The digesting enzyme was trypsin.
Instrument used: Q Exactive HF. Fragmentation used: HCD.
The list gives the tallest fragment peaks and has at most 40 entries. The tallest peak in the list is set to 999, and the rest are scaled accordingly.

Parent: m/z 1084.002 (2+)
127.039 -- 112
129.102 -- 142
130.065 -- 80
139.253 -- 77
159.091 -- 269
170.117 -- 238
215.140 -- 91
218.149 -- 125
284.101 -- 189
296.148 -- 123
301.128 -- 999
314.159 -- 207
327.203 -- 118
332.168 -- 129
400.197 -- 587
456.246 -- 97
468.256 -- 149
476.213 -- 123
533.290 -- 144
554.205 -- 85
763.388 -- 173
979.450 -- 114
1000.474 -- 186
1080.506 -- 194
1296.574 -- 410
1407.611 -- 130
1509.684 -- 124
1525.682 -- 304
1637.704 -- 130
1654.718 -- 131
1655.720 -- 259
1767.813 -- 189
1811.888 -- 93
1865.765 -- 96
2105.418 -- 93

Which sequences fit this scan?
WNVLETQSETSETESDIAK [99%]

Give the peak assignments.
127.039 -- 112 [none]
129.102 -- 142 [y1-H2O+]
130.065 -- 80 [none]
139.253 -- 77 [none]
159.091 -- 269 [immonium W]
170.117 -- 238 [none]
215.140 -- 91 [none]
218.149 -- 125 [y2+]
284.101 -- 189 [b2-NH3+]
296.148 -- 123 [none]
301.128 -- 999 [b2+]
314.159 -- 207 [none]
327.203 -- 118 [int. NVL]
332.168 -- 129 [none]
400.197 -- 587 [b3+]
456.246 -- 97 [int. NVLE]
468.256 -- 149 [none]
476.213 -- 123 [none]
533.290 -- 144 [y5+]
554.205 -- 85 [none]
763.388 -- 173 [y7+]
979.450 -- 114 [y9+]
1000.474 -- 186 [none]
1080.506 -- 194 [y10+]
1296.574 -- 410 [y12+]
1407.611 -- 130 [y13-NH3+]
1509.684 -- 124 [none]
1525.682 -- 304 [y14+]
1637.704 -- 130 [y15-NH3+]
1654.718 -- 131 [y15+]
1655.720 -- 259 [y15+ isotope]
1767.813 -- 189 [y16+]
1811.888 -- 93 [none]
1865.765 -- 96 [none]
2105.418 -- 93 [none]

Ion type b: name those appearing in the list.
b2 and b3.

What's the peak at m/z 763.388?
The peak at m/z 763.388 is the ion y7+, which here means the last 7 residues (TESDIAK), charge 1+.

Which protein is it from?
Protein phosphatase 1 regulatory subunit 3A (Ppp1r3a, Q99MR9), residues 632 to 650.

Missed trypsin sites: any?
Count: 0.